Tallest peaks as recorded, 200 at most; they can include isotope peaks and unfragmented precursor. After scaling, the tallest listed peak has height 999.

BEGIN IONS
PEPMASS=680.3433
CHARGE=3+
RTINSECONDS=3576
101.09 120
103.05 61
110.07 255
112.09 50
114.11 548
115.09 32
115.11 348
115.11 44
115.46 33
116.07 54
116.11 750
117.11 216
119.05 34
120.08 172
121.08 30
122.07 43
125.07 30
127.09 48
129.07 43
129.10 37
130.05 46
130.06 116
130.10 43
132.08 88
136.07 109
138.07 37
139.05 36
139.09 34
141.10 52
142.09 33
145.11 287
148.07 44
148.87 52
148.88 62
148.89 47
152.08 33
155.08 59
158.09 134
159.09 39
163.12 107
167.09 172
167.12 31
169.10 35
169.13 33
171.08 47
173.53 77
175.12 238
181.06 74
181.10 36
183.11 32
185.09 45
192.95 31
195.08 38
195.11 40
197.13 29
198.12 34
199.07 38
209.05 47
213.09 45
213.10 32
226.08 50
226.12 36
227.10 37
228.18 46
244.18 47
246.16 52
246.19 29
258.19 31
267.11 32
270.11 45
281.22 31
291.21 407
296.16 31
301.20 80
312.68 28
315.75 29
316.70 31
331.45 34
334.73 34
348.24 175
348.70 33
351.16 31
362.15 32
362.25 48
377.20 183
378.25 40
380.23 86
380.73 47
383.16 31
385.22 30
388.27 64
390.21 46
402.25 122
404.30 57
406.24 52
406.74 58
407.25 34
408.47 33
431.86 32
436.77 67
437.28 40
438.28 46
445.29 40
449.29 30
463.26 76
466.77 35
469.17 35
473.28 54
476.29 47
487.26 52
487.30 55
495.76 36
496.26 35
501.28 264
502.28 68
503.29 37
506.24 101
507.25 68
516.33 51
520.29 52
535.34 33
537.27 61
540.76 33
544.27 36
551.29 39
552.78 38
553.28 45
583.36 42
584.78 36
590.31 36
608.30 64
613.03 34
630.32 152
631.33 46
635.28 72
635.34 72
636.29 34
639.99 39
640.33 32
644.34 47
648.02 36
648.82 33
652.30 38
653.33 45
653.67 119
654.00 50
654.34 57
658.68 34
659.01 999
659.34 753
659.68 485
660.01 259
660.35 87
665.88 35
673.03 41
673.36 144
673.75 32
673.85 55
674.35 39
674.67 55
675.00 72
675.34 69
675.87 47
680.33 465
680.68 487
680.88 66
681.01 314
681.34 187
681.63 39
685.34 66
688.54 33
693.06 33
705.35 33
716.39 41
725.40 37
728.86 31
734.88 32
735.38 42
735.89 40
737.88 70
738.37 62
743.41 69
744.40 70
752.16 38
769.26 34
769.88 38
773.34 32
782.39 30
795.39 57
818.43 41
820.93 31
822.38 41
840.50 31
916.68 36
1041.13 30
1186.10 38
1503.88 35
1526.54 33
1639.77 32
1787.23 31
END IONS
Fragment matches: 175.12 y_1 +R, 246.16 y_2 +A, 377.20 y_3 +M, 506.24 y_4 +E, 635.28 y_5 +E, 584.78 y_8^2 +NM[Oxidation]K[iTRAQ4plex], 648.82 y_9^2 +Q, 705.35 y_10^2 +I, 769.88 y_11^2 +E, 258.19 b_1 +[iTRAQ4plex]-L, 501.28 b_3 +QD, 630.32 b_4 +E, 743.41 b_5 +I, 158.09 y_1-NH3, 552.78 y_8-CH4SO^2, 673.36 y_10-CH4SO^2, 737.88 y_11-CH4SO^2, 725.40 b_5-H2O, 473.28 a_3, 659.01 p-CH4SO^3, 674.35 p-H2O^3, 674.67 p-NH3^3, 112.09 R-NH3 immonium, 145.11 cleaved tag, 114.11 tag reporter, 115.11 tag reporter, 115.11 tag reporter, 116.11 tag reporter, 117.11 tag reporter, 502.28 b_3+i, 553.28 y_8-CH4SO^2+i, 631.33 b_4+i, 636.29 y_5+i, 659.34 p-CH4SO^3+i, 659.68 p-CH4SO^3+2i, 660.01 p-CH4SO^3+3i, 673.85 y_10-CH4SO^2+i, 675.00 p-NH3^3+i, 675.34 p-NH3^3+2i, 738.37 y_11-CH4SO^2+i
Possible sequences:
#1 [iTRAQ4plex]-LQDEIQNM[Oxidation]K[iTRAQ4plex]EEMAR [0.99]
Mods: an iTRAQ 4-plex tag on the N-terminus, oxidation on M8 and an iTRAQ 4-plex tag on K9; Elemental formula: C78[13C]6H143N23[15N]2O29S2; Calculated monoisotopic mass: 2038.0067 Da; Explained intensity: 43%; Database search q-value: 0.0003; Source protein: Vimentin (VIM, P08670); Protein positions: 365-378; Protein's organism: Homo sapiens; Order not shown by the fragments: Q2-D3, N7-K9

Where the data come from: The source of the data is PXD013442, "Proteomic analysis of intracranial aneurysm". The sample originates from Homo sapiens. The study examines the proteomic basis of intracranial aneurysm formation, rupture and subsequent cerebral vasospasm. Pooled brain vessel tissue and serum from three patient subgroups with intracranial aneurysm and a control group without cerebrovascular disorder were compared by iTRAQ labelling, with each run holding all four groups. Recorded for this sample: material: brain vessel tissue; groups in itraq mix: control and three intracranial aneurysm subgroups (pooled). Digestion enzyme: trypsin. Which instrument and fragmentation? LTQ Orbitrap and HCD.